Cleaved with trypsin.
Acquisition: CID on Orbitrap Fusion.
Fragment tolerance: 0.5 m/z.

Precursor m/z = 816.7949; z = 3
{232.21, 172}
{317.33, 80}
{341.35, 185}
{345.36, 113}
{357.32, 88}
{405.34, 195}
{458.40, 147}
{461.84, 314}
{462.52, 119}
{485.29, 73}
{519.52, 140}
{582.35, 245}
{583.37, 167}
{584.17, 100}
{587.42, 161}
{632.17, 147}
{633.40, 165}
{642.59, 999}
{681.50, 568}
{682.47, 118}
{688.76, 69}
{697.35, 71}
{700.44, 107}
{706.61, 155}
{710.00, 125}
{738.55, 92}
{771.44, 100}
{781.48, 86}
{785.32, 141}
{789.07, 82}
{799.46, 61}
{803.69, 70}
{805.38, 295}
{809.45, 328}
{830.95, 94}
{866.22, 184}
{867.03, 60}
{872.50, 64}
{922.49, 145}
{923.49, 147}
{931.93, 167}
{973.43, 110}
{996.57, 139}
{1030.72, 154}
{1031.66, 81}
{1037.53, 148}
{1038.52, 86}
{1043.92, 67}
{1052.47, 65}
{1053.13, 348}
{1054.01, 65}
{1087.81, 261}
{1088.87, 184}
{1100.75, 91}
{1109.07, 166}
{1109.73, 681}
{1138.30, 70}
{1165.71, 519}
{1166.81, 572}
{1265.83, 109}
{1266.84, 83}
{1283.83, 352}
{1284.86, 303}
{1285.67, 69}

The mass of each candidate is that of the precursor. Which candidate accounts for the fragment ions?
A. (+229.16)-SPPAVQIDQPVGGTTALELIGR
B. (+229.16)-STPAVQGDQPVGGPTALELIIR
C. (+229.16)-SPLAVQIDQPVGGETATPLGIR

A fits best. Matched b and y ions by option: 20 for A, 2 for B and 5 for C.

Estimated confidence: 0.99
Explained peaks: 232.21 is y2, 317.33 is b1, 345.36 is y3, 405.34 is b6 2+, 458.40 is y4, 461.84 is b7 2+, 519.52 is b8 2+, 582.35 is b4, 587.42 is y5, 633.40 is y13-H2O 2+, 642.59 is y13 2+, 681.50 is b5 or b11 2+, 700.44 is y6, 706.61 is y14 2+, 710.00 is b12 2+, 738.55 is b13 2+, 771.44 is y7, 789.07 is b14 2+, 809.45 is b6, 866.22 is b16-H2O 2+, 872.50 is y8, 922.49 is b7 or b17-H2O 2+, 931.93 is b17 2+, 1030.72 is y10, 1031.66 is y10 M+1, 1037.53 is b8, 1038.52 is b8 M+1, 1043.92 is b19-H2O 2+, 1087.81 is y11, 1088.87 is y11 M+1, 1109.07 is b20 2+, 1165.71 is b9, 1265.83 is y13-H2O, 1266.84 is y13-H2O M+1, 1283.83 is y13, 1284.86 is y13 M+1